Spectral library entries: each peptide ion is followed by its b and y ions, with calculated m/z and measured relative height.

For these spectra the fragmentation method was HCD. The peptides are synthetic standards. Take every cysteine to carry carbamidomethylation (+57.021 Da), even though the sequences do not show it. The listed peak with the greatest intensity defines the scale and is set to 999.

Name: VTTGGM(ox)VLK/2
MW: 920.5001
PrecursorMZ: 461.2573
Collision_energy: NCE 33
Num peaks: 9
147.113 999 y1
201.123 639 b2
260.197 331 y2
359.265 139 y3
361.199 92 y7++
563.322 172 y5
620.344 620 y6
721.391 881 y7
822.439 401 y8

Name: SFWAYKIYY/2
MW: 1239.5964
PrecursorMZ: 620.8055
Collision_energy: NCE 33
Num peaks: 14
182.081 937 y1
235.108 677 b2
345.145 601 y2
421.187 999 b3
492.224 565 b4
503.755 55 y7++
586.324 515 y4
655.287 202 b5
749.387 662 y5
783.382 58 b6
820.424 632 y6
896.466 580 b7
1006.503 351 y7
1059.530 104 b8

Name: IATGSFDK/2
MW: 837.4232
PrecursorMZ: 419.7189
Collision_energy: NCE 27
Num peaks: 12
147.113 38 y1
185.128 355 b2
262.140 87 y2
286.176 21 b3
327.658 29 y6++
363.177 2 y7++
409.208 57 y3
496.240 60 y4
553.262 175 y5
654.309 999 y6
692.325 3 b7
725.346 635 y7